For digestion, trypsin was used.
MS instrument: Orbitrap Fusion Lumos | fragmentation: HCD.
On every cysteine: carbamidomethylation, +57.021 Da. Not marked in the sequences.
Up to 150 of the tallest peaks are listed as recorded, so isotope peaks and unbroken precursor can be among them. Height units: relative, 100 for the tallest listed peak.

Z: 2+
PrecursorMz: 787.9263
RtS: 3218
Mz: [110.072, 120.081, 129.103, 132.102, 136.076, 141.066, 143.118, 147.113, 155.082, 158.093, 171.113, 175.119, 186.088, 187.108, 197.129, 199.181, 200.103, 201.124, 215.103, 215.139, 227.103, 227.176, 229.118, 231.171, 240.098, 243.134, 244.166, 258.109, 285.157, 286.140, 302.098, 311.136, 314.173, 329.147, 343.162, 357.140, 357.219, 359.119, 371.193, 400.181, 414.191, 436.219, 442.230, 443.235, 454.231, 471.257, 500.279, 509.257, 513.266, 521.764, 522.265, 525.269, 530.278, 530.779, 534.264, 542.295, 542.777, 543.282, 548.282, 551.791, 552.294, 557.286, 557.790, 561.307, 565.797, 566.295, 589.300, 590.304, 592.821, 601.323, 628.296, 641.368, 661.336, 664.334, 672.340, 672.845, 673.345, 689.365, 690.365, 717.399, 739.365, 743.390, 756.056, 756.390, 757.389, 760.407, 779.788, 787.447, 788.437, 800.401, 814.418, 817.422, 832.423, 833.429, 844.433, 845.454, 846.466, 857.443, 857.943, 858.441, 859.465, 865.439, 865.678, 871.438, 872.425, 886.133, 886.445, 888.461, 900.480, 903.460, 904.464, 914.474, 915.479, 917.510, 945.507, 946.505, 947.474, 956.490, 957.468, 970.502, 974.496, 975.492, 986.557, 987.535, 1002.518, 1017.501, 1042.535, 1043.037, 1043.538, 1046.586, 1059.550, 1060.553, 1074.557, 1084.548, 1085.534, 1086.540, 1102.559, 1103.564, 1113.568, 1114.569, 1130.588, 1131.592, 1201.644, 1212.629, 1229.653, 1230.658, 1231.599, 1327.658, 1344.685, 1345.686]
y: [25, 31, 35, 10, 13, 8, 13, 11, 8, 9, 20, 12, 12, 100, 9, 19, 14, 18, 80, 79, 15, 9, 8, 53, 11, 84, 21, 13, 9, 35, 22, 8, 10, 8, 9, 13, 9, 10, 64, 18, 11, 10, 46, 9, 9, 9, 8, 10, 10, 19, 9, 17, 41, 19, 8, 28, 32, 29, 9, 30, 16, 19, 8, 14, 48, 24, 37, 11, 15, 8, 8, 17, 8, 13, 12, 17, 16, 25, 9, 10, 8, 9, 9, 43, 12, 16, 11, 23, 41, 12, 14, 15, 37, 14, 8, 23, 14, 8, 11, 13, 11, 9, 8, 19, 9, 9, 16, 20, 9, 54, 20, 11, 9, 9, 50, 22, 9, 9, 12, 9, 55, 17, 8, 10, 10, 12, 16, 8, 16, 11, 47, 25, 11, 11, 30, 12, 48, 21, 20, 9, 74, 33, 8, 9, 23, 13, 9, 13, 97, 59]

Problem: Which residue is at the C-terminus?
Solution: The residue is leucine or isoleucine (L/I).

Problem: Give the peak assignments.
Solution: y1 (132.10), y2 (231.17), y9 (986.56), b2 (243.13), b3 (371.19), b4 (442.23), b5 (589.30), b6 (717.40), b7 (832.42), b8 (945.51), b9 (1059.55), b9++ (530.28), b10 (1130.59), b10++ (565.80), b11 (1229.65), b12 (1344.69), b12++ (672.85), b7-H2O (814.42), b9-NH3++ (521.76), b10-NH3 (1113.57), b10-NH3++ (557.29), b11-NH3 (1212.63), b12-NH3 (1327.66), b12-NH3++ (664.33), a2 (215.14), a5 (561.31), a8 (917.51), int(AV-CO) (143.12), int(NA-CO) (158.09), int(AV) (171.11), int(NA) (186.09), int(VD-CO) (187.11), int(QA) (200.10), int(DL-CO) (201.12), int(VD) (215.10), int(DL) (229.12), int(EQ-H2O) (240.10), int(EQ) (258.11), int(NAV) (285.16), int(AVD) (286.14), int(EQA-H2O) (311.14), int(VDV) (314.17), int(EQA) (329.15), int(DLN) (343.16), int(NAVD) (400.18), int(KDLN) (471.26), imm. F (120.08), b4 iso1 (443.24), b9-NH3++ iso1 (522.27), b9++ iso1 (530.78), b10-NH3++ iso1 (557.79), b10++ iso1 (566.30), b5 iso1 (590.30), b12++ iso1 (673.35), b7 iso1 (833.43), b8 iso1 (946.51), b9 iso1 (1060.55), b10-NH3 iso1 (1114.57), b10 iso1 (1131.59), b11 iso1 (1230.66), b12 iso1 (1345.69)

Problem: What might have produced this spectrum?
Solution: LEQAFKDLNAVDVL
How sure: almost certain, 99%